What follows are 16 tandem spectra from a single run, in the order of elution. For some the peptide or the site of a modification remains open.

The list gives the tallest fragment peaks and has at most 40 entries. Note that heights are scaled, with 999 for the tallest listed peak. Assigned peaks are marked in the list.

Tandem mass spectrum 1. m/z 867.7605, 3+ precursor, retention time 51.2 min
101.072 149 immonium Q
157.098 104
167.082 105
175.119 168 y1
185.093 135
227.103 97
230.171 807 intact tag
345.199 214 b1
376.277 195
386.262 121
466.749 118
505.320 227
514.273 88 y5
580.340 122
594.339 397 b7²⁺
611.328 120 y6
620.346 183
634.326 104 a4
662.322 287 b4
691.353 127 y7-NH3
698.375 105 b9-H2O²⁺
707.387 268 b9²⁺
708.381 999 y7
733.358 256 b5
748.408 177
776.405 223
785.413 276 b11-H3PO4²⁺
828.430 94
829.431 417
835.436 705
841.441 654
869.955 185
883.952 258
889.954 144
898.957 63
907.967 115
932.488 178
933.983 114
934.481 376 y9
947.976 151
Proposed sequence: (+229.16)-DSTEAPK(+229.16)PESS(+79.97)PEPPPGQGR
Probability correct: 0.85
Other contenders: (+229.16)-DSTEAPK(+229.16)PES(+79.97)SPEPPPGQGR (confidence 0.10)
Localization is not certain.
Share of listed intensity explained: 49%; Precursor neutral mass: 2600.260 Da

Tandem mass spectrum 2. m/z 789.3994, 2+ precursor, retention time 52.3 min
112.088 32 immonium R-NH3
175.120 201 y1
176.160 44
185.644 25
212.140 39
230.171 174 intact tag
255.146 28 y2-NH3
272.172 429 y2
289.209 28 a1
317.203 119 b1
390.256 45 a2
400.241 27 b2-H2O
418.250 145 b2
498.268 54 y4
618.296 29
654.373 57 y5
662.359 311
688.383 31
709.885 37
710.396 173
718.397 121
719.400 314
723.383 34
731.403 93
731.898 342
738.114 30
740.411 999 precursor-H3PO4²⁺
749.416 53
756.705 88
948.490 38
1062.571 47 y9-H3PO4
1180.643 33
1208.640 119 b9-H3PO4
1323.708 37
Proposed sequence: (+229.16)-STPS(+79.97)LERPEPR
Probability correct: 0.98
Share of listed intensity explained: 57%; Source protein: IQ motif and SEC7 domain-containing protein 1 (Iqsec1, Q8R0S2); Taxon: Mus musculus; Precursor neutral mass: 1576.784 Da

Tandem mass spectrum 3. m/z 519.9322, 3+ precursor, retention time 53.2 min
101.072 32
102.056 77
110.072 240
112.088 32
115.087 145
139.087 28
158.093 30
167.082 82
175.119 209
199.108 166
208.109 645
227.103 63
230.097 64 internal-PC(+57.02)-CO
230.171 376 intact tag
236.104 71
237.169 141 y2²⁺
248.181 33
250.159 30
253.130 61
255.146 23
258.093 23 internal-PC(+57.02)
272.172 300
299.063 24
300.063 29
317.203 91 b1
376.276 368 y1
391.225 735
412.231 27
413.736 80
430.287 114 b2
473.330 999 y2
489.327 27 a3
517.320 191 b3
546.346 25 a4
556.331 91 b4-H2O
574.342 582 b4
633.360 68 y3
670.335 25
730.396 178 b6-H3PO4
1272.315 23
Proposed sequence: (+229.16)-SLSGSS(+79.97)PC(+57.02)PK(+229.16)
Probability correct: 0.90
Other contenders: (+229.16)-SLSGS(+79.97)SPC(+57.02)PK(+229.16) (confidence 0.05)
Localization is not certain.
Share of listed intensity explained: 51%; Source protein: Serine/arginine repetitive matrix protein 2 (Srrm2, Q8BTI8); Taxon: Mus musculus; Precursor neutral mass: 1556.775 Da

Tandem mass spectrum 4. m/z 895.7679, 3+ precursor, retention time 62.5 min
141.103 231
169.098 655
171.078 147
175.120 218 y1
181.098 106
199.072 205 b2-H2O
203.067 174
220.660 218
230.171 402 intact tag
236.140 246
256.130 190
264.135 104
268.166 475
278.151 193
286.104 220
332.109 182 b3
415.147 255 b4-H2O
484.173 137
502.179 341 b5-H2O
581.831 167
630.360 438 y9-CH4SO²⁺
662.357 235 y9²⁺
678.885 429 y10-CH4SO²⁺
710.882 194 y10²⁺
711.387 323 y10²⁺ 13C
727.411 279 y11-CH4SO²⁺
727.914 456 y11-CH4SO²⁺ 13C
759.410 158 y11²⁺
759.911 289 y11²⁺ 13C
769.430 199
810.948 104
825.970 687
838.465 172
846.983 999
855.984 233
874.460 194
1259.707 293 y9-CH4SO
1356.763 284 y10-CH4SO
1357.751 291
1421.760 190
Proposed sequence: (+42.01)-SSDTSPAVVTT(+79.97)PPPPSM(+15.99)PHK(+229.16)ER
Probability correct: 0.30
Other contenders: (+42.01)-SSDTS(+79.97)PAVVTTPPPPSM(+15.99)PHK(+229.16)ER (confidence 0.10); (+42.01)-SSDTSPAVVT(+79.97)TPPPPSM(+15.99)PHK(+229.16)ER (confidence 0.10); (+42.01)-SSDT(+79.97)SPAVVTTPPPPSM(+15.99)PHK(+229.16)ER (confidence 0.05)
Localization is not certain.
Precursor neutral mass: 2684.282 Da

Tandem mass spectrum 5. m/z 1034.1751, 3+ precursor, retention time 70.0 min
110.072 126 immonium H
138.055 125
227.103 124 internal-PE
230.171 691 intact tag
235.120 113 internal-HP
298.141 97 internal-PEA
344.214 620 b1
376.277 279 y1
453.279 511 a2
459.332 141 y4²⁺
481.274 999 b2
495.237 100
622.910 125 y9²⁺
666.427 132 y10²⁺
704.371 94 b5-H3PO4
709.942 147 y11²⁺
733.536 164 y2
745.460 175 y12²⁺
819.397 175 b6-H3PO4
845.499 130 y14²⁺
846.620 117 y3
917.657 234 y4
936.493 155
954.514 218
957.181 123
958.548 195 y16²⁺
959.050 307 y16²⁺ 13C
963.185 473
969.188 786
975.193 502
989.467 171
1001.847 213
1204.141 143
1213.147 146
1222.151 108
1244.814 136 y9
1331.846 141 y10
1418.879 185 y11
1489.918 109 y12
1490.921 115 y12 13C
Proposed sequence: (+229.16)-NHPGS(+79.97)DTS(+79.97)PEAEASSGGGGVALK(+229.16)K(+229.16)
Probability correct: 0.75
Other contenders: (+229.16)-NHPGSDT(+79.97)S(+79.97)PEAEASSGGGGVALK(+229.16)K(+229.16) (confidence 0.15); (+229.16)-NHPGS(+79.97)DT(+79.97)SPEAEASSGGGGVALK(+229.16)K(+229.16) (confidence 0.10)
Localization is not certain.
Source protein: Large neutral amino acids transporter small subunit 2 (Slc7a8, Q9QXW9); Taxon: Mus musculus; Precursor neutral mass: 3099.503 Da

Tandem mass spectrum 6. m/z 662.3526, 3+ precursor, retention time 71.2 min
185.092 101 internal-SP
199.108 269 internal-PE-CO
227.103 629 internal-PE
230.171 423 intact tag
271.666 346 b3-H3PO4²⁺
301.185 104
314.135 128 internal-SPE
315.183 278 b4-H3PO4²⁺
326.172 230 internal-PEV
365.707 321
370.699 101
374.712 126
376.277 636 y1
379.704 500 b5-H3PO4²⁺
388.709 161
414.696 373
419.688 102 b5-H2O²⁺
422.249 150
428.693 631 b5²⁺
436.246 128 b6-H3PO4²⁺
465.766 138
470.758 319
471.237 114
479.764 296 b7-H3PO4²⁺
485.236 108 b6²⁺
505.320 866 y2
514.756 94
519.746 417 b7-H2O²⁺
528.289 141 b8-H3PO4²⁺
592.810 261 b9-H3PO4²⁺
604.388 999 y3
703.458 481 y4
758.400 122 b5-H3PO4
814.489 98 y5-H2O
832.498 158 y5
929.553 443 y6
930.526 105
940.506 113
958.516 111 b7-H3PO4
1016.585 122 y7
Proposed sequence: (+229.16)-RSS(+79.97)SELSPEVVEK(+229.16)
Probability correct: 0.55
Other contenders: (+229.16)-RS(+79.97)SSELSPEVVEK(+229.16) (confidence 0.35); (+229.16)-RSSS(+79.97)ELSPEVVEK(+229.16) (confidence 0.10)
Localization is not certain.
Source protein: Serine/arginine repetitive matrix protein 2 (Srrm2, Q8BTI8); Taxon: Mus musculus; Precursor neutral mass: 1984.036 Da

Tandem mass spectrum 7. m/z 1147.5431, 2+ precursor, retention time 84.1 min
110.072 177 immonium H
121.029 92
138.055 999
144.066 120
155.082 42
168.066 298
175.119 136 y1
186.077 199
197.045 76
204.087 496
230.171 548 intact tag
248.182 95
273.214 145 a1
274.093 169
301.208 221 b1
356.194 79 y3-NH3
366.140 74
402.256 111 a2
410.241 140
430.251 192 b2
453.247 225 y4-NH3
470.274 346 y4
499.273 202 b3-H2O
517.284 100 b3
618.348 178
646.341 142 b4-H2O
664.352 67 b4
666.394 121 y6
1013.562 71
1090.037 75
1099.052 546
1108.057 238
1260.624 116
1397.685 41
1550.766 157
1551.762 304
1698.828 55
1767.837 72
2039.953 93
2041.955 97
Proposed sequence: (+229.16)-AESFPGHS(+79.97)C(+57.02)GFAAPVPPTR
Probability correct: 0.75
Other contenders: (+229.16)-AES(+79.97)FPGHSC(+57.02)GFAAPVPPTR (confidence 0.10)
Localization is not certain.
Source protein: Rho GTPase-activating protein 32 (Arhgap32, Q811P8); Taxon: Mus musculus; Precursor neutral mass: 2293.072 Da

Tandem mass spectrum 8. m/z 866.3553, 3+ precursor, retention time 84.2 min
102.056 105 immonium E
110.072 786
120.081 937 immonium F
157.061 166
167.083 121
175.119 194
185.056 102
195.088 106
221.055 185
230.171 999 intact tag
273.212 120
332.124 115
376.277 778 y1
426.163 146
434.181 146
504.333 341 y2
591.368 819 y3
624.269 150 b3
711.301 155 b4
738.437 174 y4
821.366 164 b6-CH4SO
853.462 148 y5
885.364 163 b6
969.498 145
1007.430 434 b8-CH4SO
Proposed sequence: (+229.16)-C(+57.02)SM(+15.99)SSSADFS(+79.97)DEDDFSQK(+229.16)
Probability correct: 0.35
Other contenders: (+229.16)-C(+57.02)SM(+15.99)SSS(+79.97)ADFSDEDDFSQK(+229.16) (confidence 0.25); (+229.16)-C(+57.02)SM(+15.99)SS(+79.97)SADFSDEDDFSQK(+229.16) (confidence 0.25)
Localization is not certain.
Precursor neutral mass: 2596.044 Da

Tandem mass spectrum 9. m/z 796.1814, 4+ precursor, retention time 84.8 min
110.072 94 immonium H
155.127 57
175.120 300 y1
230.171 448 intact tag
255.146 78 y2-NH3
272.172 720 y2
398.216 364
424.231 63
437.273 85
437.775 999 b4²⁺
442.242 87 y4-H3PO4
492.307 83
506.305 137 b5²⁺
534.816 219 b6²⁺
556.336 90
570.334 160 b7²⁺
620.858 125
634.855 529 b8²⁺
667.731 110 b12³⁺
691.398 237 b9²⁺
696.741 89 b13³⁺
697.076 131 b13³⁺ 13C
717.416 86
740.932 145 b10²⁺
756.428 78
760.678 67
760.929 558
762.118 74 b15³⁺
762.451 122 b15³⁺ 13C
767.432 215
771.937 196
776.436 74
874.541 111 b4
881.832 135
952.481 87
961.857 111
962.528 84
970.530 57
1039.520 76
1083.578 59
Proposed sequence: (+229.16)-AK(+229.16)TDHGAEIVYK(+229.16)SPVVSGDTS(+79.97)PR
Probability correct: 0.85
Other contenders: (+229.16)-AK(+229.16)TDHGAEIVYK(+229.16)SPVVSGDT(+79.97)SPR (confidence 0.05)
Localization is not certain.
Share of listed intensity explained: 64%; Source protein: Microtubule-associated protein tau (Mapt, P10637); Taxon: Mus musculus; Precursor neutral mass: 3180.696 Da

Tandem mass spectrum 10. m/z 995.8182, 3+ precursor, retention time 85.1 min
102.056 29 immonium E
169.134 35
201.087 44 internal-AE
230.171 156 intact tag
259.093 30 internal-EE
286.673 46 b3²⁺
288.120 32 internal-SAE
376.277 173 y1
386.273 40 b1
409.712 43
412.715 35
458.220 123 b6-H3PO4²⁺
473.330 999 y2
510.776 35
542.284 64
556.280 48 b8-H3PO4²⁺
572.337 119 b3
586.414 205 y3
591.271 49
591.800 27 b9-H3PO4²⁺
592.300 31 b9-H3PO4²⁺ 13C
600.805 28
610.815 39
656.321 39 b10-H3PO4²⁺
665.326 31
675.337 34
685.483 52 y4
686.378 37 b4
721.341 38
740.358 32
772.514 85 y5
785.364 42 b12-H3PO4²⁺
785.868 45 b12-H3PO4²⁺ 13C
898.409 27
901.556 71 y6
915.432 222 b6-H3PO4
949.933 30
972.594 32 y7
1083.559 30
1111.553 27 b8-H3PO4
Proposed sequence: (+229.16)-RADNC(+57.02)S(+79.97)PVAEEETTGSAESVLPK(+229.16)
Probability correct: 0.99
Share of listed intensity explained: 83%; Source protein: Protein TANC1 (Tanc1, Q0VGY8); Taxon: Mus musculus; Precursor neutral mass: 2984.433 Da

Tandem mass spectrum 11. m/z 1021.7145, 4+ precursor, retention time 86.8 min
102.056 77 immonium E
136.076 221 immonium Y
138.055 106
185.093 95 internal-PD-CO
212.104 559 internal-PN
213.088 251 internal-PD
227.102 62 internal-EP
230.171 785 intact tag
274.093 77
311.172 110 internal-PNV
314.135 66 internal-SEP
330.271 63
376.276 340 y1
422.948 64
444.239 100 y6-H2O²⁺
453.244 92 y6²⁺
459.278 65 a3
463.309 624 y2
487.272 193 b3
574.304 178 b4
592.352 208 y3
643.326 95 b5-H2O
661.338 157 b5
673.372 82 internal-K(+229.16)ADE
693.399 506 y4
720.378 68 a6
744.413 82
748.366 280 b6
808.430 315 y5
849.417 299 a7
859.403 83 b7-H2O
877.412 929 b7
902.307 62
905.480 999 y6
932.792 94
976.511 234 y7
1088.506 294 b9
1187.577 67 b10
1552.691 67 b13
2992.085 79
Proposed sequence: (+229.16)-EGASSSEPNVSDYNS(+79.97)DNAAK(+229.16)ADEAC(+57.02)APDTESK(+229.16)
Probability correct: 0.65
Other contenders: (+229.16)-EGASSSEPNVS(+79.97)DYNSDNAAK(+229.16)ADEAC(+57.02)APDTESK(+229.16) (confidence 0.20); (+229.16)-EGASSSEPNVSDY(+79.97)NSDNAAK(+229.16)ADEAC(+57.02)APDTESK(+229.16) (confidence 0.05)
Localization is not certain.
Source protein: Diacylglycerol kinase gamma (Dgkg, Q91WG7); Taxon: Mus musculus; Precursor neutral mass: 4082.829 Da

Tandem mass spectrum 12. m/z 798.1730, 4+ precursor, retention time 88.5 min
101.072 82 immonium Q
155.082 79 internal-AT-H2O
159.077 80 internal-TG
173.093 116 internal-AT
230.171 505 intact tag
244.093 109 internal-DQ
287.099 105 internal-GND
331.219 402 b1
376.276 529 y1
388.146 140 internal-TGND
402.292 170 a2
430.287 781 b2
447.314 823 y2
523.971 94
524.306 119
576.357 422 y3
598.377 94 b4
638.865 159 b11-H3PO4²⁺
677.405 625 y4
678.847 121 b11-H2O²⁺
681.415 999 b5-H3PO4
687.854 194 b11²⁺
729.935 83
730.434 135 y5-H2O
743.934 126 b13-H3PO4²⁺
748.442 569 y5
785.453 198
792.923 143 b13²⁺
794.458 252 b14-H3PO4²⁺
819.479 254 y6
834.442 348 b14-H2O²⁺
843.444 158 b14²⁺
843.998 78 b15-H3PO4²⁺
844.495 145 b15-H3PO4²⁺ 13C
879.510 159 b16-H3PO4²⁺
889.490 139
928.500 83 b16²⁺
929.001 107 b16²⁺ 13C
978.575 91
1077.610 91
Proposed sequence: (+229.16)-TVPAT(+79.97)PPRTGSPLTVATGNDQAATEAK(+229.16)
Probability correct: 0.90
Other contenders: (+229.16)-TVPATPPRTGS(+79.97)PLTVATGNDQAATEAK(+229.16) (confidence 0.10)
Localization is not certain.
Share of listed intensity explained: 92%; Source protein: SH3-containing GRB2-like protein 3-interacting protein 1 (Sgip1, Q8VD37); Taxon: Mus musculus; Precursor neutral mass: 3188.663 Da

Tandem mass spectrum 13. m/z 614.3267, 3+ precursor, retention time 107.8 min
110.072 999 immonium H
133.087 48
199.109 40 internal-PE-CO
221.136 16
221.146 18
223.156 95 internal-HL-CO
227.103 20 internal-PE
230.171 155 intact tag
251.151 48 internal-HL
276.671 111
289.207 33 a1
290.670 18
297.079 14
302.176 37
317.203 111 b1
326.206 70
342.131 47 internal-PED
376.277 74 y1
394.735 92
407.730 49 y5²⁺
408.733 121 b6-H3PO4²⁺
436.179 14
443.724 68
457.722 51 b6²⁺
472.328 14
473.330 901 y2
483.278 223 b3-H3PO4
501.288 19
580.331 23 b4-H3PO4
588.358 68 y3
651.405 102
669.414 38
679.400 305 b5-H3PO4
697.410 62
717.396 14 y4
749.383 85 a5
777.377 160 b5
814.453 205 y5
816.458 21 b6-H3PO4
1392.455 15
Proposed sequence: (+229.16)-SPS(+79.97)PVHLPEDPK(+229.16)
Probability correct: 0.98
Share of listed intensity explained: 84%; Source protein: La-related protein 4B (Larp4b, Q6A0A2); Taxon: Mus musculus; Precursor neutral mass: 1839.958 Da

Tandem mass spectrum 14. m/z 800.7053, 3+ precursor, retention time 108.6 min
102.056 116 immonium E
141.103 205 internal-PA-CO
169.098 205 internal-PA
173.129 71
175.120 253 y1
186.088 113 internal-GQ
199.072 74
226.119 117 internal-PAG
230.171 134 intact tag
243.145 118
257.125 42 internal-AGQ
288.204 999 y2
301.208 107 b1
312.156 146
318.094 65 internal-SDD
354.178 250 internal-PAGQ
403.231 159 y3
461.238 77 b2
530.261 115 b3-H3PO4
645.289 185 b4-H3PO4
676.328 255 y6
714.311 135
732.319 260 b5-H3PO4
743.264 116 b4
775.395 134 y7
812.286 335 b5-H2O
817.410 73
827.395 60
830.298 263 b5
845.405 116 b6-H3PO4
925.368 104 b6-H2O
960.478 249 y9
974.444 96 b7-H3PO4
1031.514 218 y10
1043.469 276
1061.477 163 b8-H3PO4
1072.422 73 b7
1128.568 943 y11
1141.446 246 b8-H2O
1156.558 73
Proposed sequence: (+229.16)-AC(+57.02)S(+79.97)DSLESIPAGQVASDDLR
Probability correct: 0.99
Share of listed intensity explained: 87%; Source protein: Nischarin (Nisch, Q80TM9); Taxon: Mus musculus; Precursor neutral mass: 2399.094 Da

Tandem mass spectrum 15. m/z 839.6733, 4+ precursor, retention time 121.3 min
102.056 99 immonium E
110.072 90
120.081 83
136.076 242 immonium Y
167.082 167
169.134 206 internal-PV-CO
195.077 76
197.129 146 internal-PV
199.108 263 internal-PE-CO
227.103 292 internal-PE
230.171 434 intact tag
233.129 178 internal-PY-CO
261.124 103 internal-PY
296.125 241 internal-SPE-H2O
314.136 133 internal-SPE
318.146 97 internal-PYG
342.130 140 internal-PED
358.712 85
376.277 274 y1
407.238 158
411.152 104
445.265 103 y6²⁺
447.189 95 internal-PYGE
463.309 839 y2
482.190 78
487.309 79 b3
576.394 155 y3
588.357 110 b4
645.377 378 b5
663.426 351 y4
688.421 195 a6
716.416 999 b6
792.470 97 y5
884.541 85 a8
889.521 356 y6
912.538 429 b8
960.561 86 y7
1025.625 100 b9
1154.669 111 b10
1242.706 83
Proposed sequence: (+229.16)-SLGTGAPVIES(+79.97)PYGESISPEDAPESISK(+229.16)
Probability correct: 0.60
Other contenders: (+229.16)-SLGTGAPVIESPYGESIS(+79.97)PEDAPESISK(+229.16) (confidence 0.25); (+229.16)-SLGTGAPVIESPY(+79.97)GESISPEDAPESISK(+229.16) (confidence 0.05); (+229.16)-SLGTGAPVIESPYGES(+79.97)ISPEDAPESISK(+229.16) (confidence 0.05)
Localization is not certain.
Source protein: Cleavage stimulation factor subunit 2 (Cstf2, Q8BIQ5); Taxon: Mus musculus; Precursor neutral mass: 3354.664 Da

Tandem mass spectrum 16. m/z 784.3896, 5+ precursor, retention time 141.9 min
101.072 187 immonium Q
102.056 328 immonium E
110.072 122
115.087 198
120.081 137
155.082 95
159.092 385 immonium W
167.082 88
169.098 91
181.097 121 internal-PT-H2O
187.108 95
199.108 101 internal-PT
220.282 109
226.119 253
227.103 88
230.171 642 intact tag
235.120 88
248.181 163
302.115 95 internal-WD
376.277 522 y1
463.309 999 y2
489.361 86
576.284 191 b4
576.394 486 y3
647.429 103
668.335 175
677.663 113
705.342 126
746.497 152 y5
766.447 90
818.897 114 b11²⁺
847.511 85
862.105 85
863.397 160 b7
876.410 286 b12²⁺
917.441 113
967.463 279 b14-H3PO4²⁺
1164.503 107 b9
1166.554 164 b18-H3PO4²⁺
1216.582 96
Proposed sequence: (+229.16)-SSGDGTEWDK(+229.16)DDLS(+79.97)PTAEVWDVDQGLISK(+229.16)
Probability correct: 0.85
Share of listed intensity explained: 67%; Source protein: Striatin-3 (Strn3, Q9ERG2); Taxon: Mus musculus; Precursor neutral mass: 3916.912 Da

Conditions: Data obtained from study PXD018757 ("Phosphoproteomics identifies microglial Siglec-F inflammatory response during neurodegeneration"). This one is from Mus musculus. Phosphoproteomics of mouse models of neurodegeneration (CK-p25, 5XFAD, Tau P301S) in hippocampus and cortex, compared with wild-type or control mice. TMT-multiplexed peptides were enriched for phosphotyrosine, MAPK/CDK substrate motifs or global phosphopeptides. The sample: method: TMT labelled, phosphopeptide enrichment, LC-MS/MS. The peptides result from digestion with trypsin. Fragmented using HCD.